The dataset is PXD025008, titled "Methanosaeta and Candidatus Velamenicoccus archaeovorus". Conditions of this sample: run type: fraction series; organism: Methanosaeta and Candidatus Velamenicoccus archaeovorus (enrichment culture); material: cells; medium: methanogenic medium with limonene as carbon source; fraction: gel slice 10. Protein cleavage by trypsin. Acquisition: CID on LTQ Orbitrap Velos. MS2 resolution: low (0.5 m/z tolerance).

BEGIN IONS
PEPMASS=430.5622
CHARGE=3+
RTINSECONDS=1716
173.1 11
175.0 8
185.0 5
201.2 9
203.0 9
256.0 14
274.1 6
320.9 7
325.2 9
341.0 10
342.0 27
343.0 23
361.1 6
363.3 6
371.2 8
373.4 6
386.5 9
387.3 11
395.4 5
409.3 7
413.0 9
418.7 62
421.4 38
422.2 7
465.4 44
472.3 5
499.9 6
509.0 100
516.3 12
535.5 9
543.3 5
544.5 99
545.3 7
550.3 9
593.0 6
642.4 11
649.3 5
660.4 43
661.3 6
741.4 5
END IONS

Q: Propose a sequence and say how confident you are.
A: DSASGDKIELVR
Reliability: almost certain, 99%

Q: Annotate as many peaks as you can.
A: 175.0: y1 or a2; 185.0: b2-H2O; 203.0: b2; 256.0: b3-H2O or y2-H2O; 361.1: b4; 363.3: y10³⁺; 387.3: y3; 465.4: y8²⁺; 509.0: y9²⁺ or b10²⁺; 516.3: y4; 535.5: y10-H2O²⁺; 544.5: y10²⁺

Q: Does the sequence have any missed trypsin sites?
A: 1; cleavage was missed after K7.

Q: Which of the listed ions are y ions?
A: y3, y4, y8 and y10.

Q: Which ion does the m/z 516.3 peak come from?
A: What appears at m/z 516.3 is y4, namely the last 4 residues (ELVR), charge 1+.

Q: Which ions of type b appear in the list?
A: b2 and b4.